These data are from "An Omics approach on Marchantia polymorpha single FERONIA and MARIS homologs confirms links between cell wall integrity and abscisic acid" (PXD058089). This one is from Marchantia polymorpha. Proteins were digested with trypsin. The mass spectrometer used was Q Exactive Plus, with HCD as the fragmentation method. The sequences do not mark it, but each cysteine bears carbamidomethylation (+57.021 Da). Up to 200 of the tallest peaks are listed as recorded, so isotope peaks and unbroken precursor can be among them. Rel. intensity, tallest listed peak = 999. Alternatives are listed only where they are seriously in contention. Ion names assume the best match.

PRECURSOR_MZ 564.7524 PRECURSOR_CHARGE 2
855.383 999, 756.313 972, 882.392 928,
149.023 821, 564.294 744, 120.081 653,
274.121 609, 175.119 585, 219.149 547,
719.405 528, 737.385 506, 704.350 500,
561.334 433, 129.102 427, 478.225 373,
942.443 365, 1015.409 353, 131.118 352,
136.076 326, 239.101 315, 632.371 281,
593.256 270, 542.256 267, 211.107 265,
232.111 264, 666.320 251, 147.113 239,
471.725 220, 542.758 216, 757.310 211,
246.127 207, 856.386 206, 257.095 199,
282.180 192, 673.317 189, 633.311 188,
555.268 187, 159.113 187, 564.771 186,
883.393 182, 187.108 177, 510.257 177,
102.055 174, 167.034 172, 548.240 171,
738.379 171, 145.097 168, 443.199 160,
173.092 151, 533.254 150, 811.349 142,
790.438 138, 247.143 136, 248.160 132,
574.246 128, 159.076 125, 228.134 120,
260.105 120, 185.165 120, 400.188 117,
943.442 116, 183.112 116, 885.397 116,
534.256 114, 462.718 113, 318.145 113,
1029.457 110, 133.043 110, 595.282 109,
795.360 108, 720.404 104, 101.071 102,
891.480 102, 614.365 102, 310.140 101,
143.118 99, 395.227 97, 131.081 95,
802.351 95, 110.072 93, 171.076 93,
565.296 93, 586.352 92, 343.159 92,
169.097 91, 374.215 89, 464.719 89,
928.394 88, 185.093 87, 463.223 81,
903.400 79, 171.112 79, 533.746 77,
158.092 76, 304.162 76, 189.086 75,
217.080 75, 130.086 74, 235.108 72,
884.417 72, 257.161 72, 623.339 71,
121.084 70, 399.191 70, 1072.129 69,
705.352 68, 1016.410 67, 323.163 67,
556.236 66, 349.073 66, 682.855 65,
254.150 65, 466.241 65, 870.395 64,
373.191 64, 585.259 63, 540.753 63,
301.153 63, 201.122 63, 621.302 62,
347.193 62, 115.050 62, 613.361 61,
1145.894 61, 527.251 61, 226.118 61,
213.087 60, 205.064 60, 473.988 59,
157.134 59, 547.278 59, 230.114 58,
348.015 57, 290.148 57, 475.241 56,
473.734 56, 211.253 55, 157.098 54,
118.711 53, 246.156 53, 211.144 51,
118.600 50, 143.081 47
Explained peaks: imm(C(cam)) at 133.043 | imm(Y) at 136.076 | y1-17 at 158.092 | y1 at 175.119 | a2 at 246.127 | b2 at 274.121 | y2 at 290.148 | b3 at 373.191 | y4 at 478.225 | precursor-17^2 at 556.236 | y5 at 593.256 | y6 at 756.313 | y6 iso1 at 757.310 | y7 at 855.383 | y7 iso1 at 856.386 | y8 at 1015.409 | y8 iso1 at 1016.410
Best candidate: ICVYDTSDR
Reliability: almost certain
Modified residues: only the fixed ones | Precursor error: -1.3 ppm | Share of listed intensity explained: 22% | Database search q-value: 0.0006 | Taxon: Marchantia polymorpha | Observed mass: 1127.490 Da
Likely co-fragmented peptide: DGKSEGVETASASTVVR (3+, m/z 564.95): y5 at 561.334 | b6 at 574.246 | y6 at 632.371 | b7 at 673.317 | y7 at 719.405 | y8 at 790.438 | b8 at 802.351 | b9 at 903.400